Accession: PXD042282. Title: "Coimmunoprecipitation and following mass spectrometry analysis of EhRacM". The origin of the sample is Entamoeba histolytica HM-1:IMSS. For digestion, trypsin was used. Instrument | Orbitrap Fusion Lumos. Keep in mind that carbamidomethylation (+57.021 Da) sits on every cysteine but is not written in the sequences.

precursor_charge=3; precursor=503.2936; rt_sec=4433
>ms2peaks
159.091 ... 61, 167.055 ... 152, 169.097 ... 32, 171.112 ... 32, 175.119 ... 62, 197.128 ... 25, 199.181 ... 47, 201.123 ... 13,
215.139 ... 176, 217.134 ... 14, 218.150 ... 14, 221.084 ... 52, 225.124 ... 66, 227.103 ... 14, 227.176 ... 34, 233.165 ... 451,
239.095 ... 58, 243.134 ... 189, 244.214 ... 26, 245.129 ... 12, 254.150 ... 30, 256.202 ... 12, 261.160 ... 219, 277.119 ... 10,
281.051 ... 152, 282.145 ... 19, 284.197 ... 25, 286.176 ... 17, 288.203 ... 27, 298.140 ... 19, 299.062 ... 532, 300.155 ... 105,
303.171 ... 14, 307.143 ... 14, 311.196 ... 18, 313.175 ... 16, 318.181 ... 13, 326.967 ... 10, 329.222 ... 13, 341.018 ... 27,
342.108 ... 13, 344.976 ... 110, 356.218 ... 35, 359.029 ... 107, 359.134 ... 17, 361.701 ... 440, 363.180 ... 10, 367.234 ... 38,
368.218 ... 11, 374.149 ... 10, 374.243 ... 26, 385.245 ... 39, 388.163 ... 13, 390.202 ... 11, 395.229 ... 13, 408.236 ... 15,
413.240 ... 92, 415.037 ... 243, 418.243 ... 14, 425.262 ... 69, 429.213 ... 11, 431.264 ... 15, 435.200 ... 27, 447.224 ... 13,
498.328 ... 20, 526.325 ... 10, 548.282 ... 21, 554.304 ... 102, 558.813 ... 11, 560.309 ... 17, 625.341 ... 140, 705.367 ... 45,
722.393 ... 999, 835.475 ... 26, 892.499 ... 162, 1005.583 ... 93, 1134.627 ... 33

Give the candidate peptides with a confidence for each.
{"FLIELGIPAEHIR": "secure"}

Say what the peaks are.
169.097 internal-PA, 171.112 internal-LG, 175.119 y1, 199.181 internal-LI-CO, 215.139 internal-IE-CO, 225.124 internal-IE-H2O, 227.176 internal-LI, 233.165 a2, 243.134 internal-IE, 261.160 b2, 282.145 internal-ELG-H2O, 284.197 internal-LGI, 288.203 y2, 298.140 internal-PAE, 300.155 internal-ELG, 313.175 y5++, 356.218 internal-LIE, 361.701 y6++, 374.243 b3, 408.236 y3-NH3, 413.240 internal-IELG, 418.243 y7++, 425.262 y3, 435.200 internal-PAEH, 548.282 internal-PAEHI, 554.304 y4, 558.813 y10-H2O++, 625.341 y5, 705.367 y6-NH3, 722.393 y6, 835.475 y7, 892.499 y8, 1005.583 y9, 1134.627 y10

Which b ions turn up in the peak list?
b2 and b3.